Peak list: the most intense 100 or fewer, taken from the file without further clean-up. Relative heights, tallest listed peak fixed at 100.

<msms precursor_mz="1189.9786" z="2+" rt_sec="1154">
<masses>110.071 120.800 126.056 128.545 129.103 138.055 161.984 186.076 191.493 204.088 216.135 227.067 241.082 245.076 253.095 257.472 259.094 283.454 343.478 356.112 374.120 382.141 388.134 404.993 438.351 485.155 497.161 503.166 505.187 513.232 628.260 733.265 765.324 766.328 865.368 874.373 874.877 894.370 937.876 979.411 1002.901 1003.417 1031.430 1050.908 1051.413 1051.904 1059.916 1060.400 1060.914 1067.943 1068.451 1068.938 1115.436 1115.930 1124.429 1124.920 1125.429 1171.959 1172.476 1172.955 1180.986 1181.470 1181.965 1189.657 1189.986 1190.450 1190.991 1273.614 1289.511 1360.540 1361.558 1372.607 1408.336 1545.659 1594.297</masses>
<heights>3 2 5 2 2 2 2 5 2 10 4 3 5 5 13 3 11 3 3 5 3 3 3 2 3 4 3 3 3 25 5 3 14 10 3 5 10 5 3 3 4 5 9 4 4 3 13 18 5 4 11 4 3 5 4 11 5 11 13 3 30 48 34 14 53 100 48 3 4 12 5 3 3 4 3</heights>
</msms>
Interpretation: EDEEETTGKAEEHEHDHDEL
Reliability: secure, 99%
Modified residues: none
Chemical formula: C95H139N27O45
Bond coverage: 15 of 19
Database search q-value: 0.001
From protein: Calreticulin (LOC103507061, A0A3Q0IT49)
Residues: 360-379
Protein's organism: Diaphorina citri
Observed mass: 2377.943 Da
Peaks accounted for:
mz,ion
1189.986,parent^2+
1181.470,parent-NH3^2+
1181.965,parent-NH3^2+ M+1
1180.986,parent-H2O^2+
513.232,y4
765.324,y6
253.095,internal-HD
1059.916,b18^2+
1360.540,y11
259.094,internal-EE
766.328,y6 M+1
1031.430,y8
1115.930,b19-NH3^2+
628.260,y5
245.076,b2
1003.417,y17^2+
894.370,y7
241.082,internal-EE-H2O
874.373,y15^2+
356.112,b3-H2O
1051.413,b18-H2O^2+ M+1
1050.908,b18-H2O^2+
1545.659,y13
1067.943,y18^2+
485.155,b4-H2O
1124.429,b19^2+
1289.511,y10
503.166,b4
110.071,H immonium
227.067,b2-H2O
865.368,y15-H2O^2+
733.265,b6
374.120,b3
497.161,internal-DHDE
1115.436,b19-H2O^2+
388.134,internal-EEE

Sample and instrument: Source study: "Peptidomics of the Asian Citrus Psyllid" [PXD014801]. Species: Diaphorina citri. Peptides extracted with phenol, chloroform/methanol or TCA/acetone methods, separated by centrifugal ultrafiltration, desalted, and analysed by high-resolution LC-MS/MS on an Orbitrap Fusion Lumos. The workflow contained no protease digestion step. The measurements were made on Orbitrap Fusion Lumos.